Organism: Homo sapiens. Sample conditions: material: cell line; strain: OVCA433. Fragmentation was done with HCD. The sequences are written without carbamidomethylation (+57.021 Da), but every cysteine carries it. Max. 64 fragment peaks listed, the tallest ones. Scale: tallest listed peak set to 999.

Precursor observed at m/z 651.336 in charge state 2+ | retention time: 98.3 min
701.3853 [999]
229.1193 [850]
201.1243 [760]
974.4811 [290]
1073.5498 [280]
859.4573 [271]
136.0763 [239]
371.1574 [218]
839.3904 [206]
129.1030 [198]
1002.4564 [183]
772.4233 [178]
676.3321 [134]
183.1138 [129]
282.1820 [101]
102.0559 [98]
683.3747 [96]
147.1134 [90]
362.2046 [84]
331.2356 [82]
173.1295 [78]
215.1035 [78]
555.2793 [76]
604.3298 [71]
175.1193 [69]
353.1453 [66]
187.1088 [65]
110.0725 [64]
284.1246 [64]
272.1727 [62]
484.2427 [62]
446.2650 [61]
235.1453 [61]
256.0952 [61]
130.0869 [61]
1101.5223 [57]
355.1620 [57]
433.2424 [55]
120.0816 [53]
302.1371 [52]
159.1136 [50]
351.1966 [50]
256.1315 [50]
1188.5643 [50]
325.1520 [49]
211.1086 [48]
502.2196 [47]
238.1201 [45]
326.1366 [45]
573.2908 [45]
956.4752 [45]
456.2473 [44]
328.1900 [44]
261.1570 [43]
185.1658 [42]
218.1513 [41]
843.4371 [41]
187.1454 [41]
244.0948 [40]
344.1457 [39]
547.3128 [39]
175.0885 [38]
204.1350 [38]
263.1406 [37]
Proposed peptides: {"VEVDSAPGTDLAK": 0.99}
Elemental formula: C55H92N14O22
Share of listed intensity explained: 70%
Protein match: Keratin, type I cytoskeletal 19 (KRT19, P08727)
Position in protein: 235-247
Protein's organism: Homo sapiens
Residues the ladder does not order: V1-E2
Peaks accounted for: 147.11 y1, 218.15 y2, 331.24 y3, 446.27 y4, 547.31 y5, 604.33 y6, 701.39 y7, 351.20 y7++, 772.42 y8, 859.46 y9, 974.48 y10, 1073.55 y11, 229.12 b2, 328.19 b3, 129.10 y1-H2O, 130.09 y1-NH3, 683.37 y7-H2O, 956.48 y10-H2O, 211.11 b2-H2O, 201.12 a2, 187.11 internal-VD-CO, 215.10 internal-VD, 238.12 internal-SAP-H2O, 256.13 internal-SAP, 284.12 internal-VDS-H2O, 302.14 internal-VDS, 326.14 internal-EVD-H2O, 344.15 internal-EVD, 371.16 internal-DSAP, 484.24 internal-PGTDL, 555.28 internal-PGTDLA, 102.06 immonium E